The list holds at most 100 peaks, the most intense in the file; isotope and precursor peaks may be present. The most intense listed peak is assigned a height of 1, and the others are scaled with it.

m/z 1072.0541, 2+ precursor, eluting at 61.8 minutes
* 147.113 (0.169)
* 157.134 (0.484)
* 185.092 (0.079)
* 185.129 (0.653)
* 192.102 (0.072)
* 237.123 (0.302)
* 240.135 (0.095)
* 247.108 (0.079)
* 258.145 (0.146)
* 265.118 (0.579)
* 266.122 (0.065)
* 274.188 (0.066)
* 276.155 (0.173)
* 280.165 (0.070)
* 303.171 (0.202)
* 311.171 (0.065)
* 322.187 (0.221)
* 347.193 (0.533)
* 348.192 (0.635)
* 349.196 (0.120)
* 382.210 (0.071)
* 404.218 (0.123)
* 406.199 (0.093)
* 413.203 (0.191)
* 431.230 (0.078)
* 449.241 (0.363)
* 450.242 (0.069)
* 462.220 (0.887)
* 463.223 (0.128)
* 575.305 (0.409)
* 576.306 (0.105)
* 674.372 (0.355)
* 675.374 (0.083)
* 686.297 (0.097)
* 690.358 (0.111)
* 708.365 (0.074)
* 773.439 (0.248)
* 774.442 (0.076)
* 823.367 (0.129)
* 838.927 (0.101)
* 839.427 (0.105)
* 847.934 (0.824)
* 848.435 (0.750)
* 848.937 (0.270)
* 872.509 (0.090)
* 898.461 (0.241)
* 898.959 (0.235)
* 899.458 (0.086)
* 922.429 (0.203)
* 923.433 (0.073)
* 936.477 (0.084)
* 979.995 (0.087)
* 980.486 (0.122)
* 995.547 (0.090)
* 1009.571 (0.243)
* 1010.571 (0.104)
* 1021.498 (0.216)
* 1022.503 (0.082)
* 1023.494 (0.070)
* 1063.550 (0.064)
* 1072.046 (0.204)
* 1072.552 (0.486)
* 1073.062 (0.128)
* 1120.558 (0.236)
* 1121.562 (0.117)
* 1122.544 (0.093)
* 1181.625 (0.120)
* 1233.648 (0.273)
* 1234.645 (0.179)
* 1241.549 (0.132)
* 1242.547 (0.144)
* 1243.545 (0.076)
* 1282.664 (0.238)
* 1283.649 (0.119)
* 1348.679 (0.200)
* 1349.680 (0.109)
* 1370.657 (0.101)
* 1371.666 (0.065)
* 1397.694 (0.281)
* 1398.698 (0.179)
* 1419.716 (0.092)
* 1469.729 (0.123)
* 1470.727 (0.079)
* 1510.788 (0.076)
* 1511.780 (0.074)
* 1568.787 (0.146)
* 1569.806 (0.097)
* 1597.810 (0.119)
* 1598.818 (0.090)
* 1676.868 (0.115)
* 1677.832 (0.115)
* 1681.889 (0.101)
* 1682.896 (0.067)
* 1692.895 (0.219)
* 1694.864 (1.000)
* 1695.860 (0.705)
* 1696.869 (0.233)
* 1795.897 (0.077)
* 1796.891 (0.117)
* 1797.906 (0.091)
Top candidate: AIYTPSIDTGDHVVVIN[Deamidated]AEK, high, 99%
Modifications: deamidation on N17
Precursor mass error: +4.3 ppm
Cleavages seen: 17 of 19
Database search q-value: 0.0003
Fragment matches: y1 147.113 | a2 157.134 | int. PS 185.092 | b2 185.129 | int. YT-CO 237.123 | int. YT-H2O 247.108 | y2-H2O 258.145 | int. YT 265.118 | int. YT isotope 266.122 | y2 276.155 | y3 347.193 | b3 348.192 | b3 isotope 349.196 | int. PSID 413.203 | b4-H2O 431.230 | b4 449.241 | b4 isotope 450.242 | y4 462.220 | y4 isotope 463.223 | y5 575.305 | y5 isotope 576.306 | y6 674.372 | y6 isotope 675.374 | y7 773.439 | y7 isotope 774.442 | y16-H2O 2+ 838.927 | y16-H2O 2+ isotope 839.427 | y16 2+ 847.934 | y16 2+ isotope 848.435 | y16 2+ 2nd isotope 848.937 | y8 872.509 | y17 2+ 898.461 | y17 2+ isotope 898.959 | y17 2+ 2nd isotope 899.458 | y18 2+ 979.995 | y9 1009.571 | y9 isotope 1010.571 | parent 2+ 1072.046 | parent 2+ isotope 1072.552 | parent 2+ 2nd isotope 1073.062 | y11 1181.625 | y12 1282.664 | b13 1370.657 | b13 isotope 1371.666 | y13 1397.694 | y13 isotope 1398.698 | b14 1469.729 | b14 isotope 1470.727 | y14 1510.788 | y14 isotope 1511.780 | b15 1568.787 | y15 1597.810 | y15 isotope 1598.818 | y16-NH3 1677.832 | b16 1681.889 | b16 isotope 1682.896 | y16 1694.864 | y16 isotope 1695.860 | y16 2nd isotope 1696.869 | y17 1795.897 | y17 isotope 1796.891 | y17 2nd isotope 1797.906

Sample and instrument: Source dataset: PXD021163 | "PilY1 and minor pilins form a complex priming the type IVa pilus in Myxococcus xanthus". The sample analysed here came from Myxococcus xanthus DK 1622. Sample details: strain: DK1622 derivative. The enzyme used for digestion was trypsin. Acquisition instrument: Q Exactive.